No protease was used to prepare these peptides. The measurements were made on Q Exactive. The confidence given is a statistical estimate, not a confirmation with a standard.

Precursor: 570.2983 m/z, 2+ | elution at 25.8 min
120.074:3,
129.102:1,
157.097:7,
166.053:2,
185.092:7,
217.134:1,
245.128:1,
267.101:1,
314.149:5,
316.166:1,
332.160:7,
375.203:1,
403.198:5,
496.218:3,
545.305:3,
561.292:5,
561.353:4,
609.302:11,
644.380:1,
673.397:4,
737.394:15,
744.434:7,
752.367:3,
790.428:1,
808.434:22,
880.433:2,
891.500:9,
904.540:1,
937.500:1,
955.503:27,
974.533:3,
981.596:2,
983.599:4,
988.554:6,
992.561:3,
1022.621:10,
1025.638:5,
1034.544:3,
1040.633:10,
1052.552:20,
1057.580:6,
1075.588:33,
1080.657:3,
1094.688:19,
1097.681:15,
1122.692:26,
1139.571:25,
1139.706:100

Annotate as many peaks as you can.
y1 +M(ox)	166.053
y4 +RSS	496.218
y5 +I	609.302
y6 +K	737.394
y7 +A	808.434
y8 +F	955.503
y9 +P	1052.552
b2 +SP	185.092
b3 +F	332.160
b4 +A	403.198
b6 +KI	644.380
b9 +RSS	974.533
y5-CH4SO	545.305
y6-CH4SO	673.397
y7-CH4SO	744.434
y7-H2O	790.428
y8-CH4SO	891.500
y8-H2O	937.500
y9-CH4SO	988.554
y9-H2O	1034.544
b3-H2O	314.149
a2	157.097
a4	375.203
precursor-H2O++	561.292
internal PFA	316.166

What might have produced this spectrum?
1) SPFAKIRSSM(ox)	confident, 99%